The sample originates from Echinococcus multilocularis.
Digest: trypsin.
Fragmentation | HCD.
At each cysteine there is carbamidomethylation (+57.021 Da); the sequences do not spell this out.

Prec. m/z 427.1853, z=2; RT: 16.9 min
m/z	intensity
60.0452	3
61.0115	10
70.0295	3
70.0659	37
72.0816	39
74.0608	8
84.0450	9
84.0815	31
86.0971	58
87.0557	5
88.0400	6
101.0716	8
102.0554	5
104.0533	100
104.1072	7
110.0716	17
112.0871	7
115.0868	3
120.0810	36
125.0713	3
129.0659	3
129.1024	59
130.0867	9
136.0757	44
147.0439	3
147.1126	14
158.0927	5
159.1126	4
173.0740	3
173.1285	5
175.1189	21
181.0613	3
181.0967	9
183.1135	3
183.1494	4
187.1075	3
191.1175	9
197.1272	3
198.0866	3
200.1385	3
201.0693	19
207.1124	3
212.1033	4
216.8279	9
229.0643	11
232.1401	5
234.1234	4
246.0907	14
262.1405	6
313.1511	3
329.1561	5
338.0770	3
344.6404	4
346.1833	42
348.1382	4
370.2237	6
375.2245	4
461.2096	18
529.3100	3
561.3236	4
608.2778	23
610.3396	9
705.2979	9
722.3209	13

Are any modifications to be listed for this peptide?
None to report.

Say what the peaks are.
175.1189,y1 +R
232.1401,y2 +G
346.1833,y3 +N
461.2096,y4 +D
608.2778,y5 +F
722.3209,y6 +N
246.0907,b2 +MN
158.0927,y1-17
329.1561,y3-17
705.2979,y6-17
229.0643,b2-17
87.0557,Imm-N
88.0400,Imm-D
104.0533,Imm-M
112.0871,Imm-R-17
120.0810,Imm-F

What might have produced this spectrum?
  MNFDNGR (99%)

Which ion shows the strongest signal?
The signal at m/z 104.0533 corresponds to Imm-M, namely the immonium ion of methionine.

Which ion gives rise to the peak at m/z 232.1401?
m/z: 232.1401 | Ion: y2 | Description: the last 2 residues (GR), charge 1+